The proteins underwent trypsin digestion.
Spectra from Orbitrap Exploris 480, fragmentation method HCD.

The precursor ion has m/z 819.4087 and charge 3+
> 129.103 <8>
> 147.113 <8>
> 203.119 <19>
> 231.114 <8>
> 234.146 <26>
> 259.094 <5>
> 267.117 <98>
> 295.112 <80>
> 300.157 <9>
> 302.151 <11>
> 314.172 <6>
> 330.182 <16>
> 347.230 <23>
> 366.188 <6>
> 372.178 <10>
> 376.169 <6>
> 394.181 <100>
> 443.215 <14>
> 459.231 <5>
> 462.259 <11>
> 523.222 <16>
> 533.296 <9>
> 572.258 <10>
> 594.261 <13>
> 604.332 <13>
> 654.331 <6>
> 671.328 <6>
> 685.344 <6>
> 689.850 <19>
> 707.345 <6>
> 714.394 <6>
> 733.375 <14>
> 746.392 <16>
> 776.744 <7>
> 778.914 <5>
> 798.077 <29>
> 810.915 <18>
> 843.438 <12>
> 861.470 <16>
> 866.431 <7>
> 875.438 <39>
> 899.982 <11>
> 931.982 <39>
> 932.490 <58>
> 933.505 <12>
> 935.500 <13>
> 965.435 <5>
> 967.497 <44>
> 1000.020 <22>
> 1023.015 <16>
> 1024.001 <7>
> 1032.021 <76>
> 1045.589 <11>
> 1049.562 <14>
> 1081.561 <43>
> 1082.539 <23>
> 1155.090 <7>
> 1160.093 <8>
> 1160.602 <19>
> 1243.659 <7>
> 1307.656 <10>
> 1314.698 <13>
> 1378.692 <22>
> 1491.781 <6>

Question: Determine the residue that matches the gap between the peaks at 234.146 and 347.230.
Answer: The peaks are 113.084 apart, matching leucine or isoleucine (L/I) with residue mass 113.084.

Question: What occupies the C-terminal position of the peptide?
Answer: Lysine (K)

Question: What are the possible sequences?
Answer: M(ox)FVEALEEIAM(ox)DIAKEAADLSK
Match confidence: high

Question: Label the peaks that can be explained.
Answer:
* 129.10 = y1-H2O
* 147.11 = y1
* 231.11 = b2-CH4SO
* 234.15 = y2
* 259.09 = internal-EE
* 267.12 = a2
* 295.11 = b2
* 300.16 = internal-VEA
* 314.17 = internal-EAL
* 330.18 = b3-CH4SO
* 347.23 = y3
* 366.19 = a3
* 372.18 = internal-LEE
* 376.17 = b3-H2O
* 394.18 = b3
* 443.22 = internal-EALE
* 462.26 = y4
* 523.22 = b4
* 533.30 = y5
* 594.26 = b5
* 604.33 = y6
* 654.33 = y12 2+
* 689.85 = y13 2+
* 707.35 = b6
* 714.39 = y14-CH4SO 2+
* 733.38 = y7
* 746.39 = y14 2+
* 778.91 = y15-CH4SO 2+
* 798.08 = precursor-CH4SO 3+
* 810.92 = y15 2+
* 843.44 = y16-CH4SO 2+
* 861.47 = y8
* 866.43 = y16-H2O 2+
* 875.44 = y16 2+
* 899.98 = y17-CH4SO 2+
* 931.98 = y17 2+
* 932.49 = y17 2+ iso1
* 935.50 = y18-CH4SO 2+
* 965.44 = b8
* 967.50 = y18 2+
* 1000.02 = y19-CH4SO 2+
* 1023.02 = y19-H2O 2+
* 1032.02 = y19 2+
* 1045.59 = y10
* 1081.56 = y20 2+
* 1155.09 = y21 2+
* 1243.66 = y12-CH4SO
* 1307.66 = y12
* 1314.70 = y13-CH4SO
* 1378.69 = y13
* 1491.78 = y14